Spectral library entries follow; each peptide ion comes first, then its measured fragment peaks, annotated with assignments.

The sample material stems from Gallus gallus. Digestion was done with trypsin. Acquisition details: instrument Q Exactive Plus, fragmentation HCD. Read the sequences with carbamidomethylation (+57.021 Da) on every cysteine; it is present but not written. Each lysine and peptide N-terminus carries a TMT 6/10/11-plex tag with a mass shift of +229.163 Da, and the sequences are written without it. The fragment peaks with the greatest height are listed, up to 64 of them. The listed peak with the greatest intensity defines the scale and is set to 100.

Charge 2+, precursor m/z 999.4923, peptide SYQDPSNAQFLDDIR
{111.056, 2} | {111.112, 3} | {112.087, 2} imm R-NH3 | {116.071, 2}
{120.081, 3} imm F | {141.740, 3} | {141.851, 2} | {156.113, 3}
{158.092, 4} y1-NH3 | {175.119, 23} y1 | {175.155, 2} | {176.160, 3}
{188.159, 4} | {201.124, 2} | {230.170, 23} tag ion | {271.176, 5} y2-NH3
{288.203, 100} y2 | {298.186, 2} | {317.202, 19} b1 | {344.146, 2} int LDD
{370.171, 2} int PSNA | {403.230, 17} y3 | {452.270, 7} a2 | {462.256, 2} b2-H2O
{480.265, 10} b2 | {497.294, 2} | {498.230, 2} int PSNAQ | {518.255, 2} y4
{546.761, 5} | {580.330, 5} a3 | {608.324, 13} b3 | {625.349, 2}
{626.341, 2} | {631.340, 2} y5 | {651.366, 5} | {705.342, 2} b4-H2O
{706.323, 2} b4-NH3 | {722.343, 2} | {723.350, 82} b4 | {778.407, 3} y6
{889.439, 2} | {906.464, 2} y7 | {907.436, 3} b6 | {977.499, 3} y8
{988.438, 2} | {990.485, 3} prec-H2O²⁺ | {990.981, 7} prec-NH3²⁺ | {1021.476, 5} b7
{1022.467, 2} | {1074.523, 2} | {1092.517, 5} b8 | {1220.572, 4} b9
{1257.629, 2} y11-H2O | {1258.616, 3} y11-NH3 | {1275.632, 49} y11 | {1367.647, 2} b10
{1390.661, 2} y12 | {1391.659, 2} y12 M+1 | {1595.756, 2} b12 | {1596.733, 2}
{1710.774, 5} b13 | {1839.869, 2} | {1840.856, 4} | {1841.851, 5}
Posterior probability: 0.99

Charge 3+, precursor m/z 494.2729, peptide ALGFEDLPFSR
{101.071, 11} | {102.055, 49} imm E | {104.052, 7} | {110.071, 13}
{112.087, 9} imm R-NH3 | {116.070, 9} | {120.081, 100} imm F | {131.618, 6}
{136.075, 9} | {158.092, 17} y1-NH3 | {167.081, 7} | {175.119, 64} y1
{177.102, 6} | {183.112, 9} | {197.128, 7} | {201.123, 13}
{217.133, 18} | {227.065, 8} int ED-H2O | {230.170, 47} tag ion | {245.076, 7} int ED
{245.125, 18} y2-NH3 | {253.639, 23} y4²⁺ | {262.151, 14} y2 | {273.210, 12} a1
{294.146, 7} | {301.207, 45} b1 | {343.252, 10} | {360.210, 7}
{369.222, 17} | {376.273, 28} | {392.191, 8} y3-NH3 | {400.273, 12}
{409.219, 25} y3 | {414.290, 24} b2 | {430.286, 8} | {471.312, 65} b3
{489.243, 8} y4-NH3 | {496.297, 10} | {497.320, 12} | {501.321, 15}
{506.271, 97} y4 | {522.274, 9} | {524.282, 8} | {590.386, 10} a4
{596.369, 7} | {618.379, 35} b4 | {619.356, 21} y5 | {630.365, 13}
{640.382, 26} | {673.362, 27} | {674.392, 8} | {730.417, 7}
{734.376, 13} y6 | {744.405, 15} | {747.424, 9} b5 | {758.417, 16}
{759.443, 12} | {787.451, 13} | {862.449, 77} b6 | {864.470, 17}
{887.458, 11} | {1084.683, 7} | {1090.572, 7} | {1434.867, 7}
Posterior probability: 0.99